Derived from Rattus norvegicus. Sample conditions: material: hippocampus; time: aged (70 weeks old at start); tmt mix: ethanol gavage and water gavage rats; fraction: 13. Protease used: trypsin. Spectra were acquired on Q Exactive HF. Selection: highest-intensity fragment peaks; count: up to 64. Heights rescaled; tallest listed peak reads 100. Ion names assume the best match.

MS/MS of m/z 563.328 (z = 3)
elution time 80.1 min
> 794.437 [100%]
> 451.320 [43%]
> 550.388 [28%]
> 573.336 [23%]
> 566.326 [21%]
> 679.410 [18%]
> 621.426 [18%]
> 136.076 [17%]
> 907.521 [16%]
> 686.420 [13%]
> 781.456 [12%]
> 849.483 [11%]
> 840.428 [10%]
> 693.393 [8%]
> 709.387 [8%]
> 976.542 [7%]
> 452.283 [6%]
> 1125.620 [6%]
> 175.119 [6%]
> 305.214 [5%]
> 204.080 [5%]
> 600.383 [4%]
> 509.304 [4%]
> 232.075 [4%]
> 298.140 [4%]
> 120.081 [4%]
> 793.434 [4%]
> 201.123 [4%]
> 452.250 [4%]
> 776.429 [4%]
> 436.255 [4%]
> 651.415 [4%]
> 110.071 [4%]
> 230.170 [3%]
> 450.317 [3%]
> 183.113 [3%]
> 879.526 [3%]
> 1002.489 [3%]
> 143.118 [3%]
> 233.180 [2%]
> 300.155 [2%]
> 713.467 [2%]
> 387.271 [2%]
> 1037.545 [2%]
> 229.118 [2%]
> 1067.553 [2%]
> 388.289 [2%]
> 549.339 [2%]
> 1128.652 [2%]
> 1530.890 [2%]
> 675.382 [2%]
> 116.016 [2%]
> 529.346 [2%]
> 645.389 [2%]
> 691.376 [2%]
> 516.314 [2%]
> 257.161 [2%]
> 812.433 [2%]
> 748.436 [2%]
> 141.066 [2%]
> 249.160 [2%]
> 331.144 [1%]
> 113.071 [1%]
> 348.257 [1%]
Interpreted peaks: b5 at 794.437, y1 at 451.320, y2 at 550.388, b3 at 566.326, b4 at 679.410, y3 at 621.426, b6 at 907.521, y4 at 781.456, b1 at 452.283, tag ion at 305.214, internal-C(+57.02)A-CO at 204.080, b2 at 509.304, internal-C(+57.02)A at 232.075, F immonium at 120.081, internal-LD-CO at 201.123, b5-H2O at 776.429, a4 at 651.415, a6 at 879.526, internal-LD at 229.118, b7 at 1067.553, internal-C(+57.02)AV at 331.144
Interpretation: (+304.21)-FGGLDIC(+57.02)AVK(+304.21) [almost certain, 99%]
Calculated mass: 1686.9624 Da
Bonds covered: 9 of 9
Measured neutral mass: 1686.962 Da
Cleavage: one end was not made by the enzyme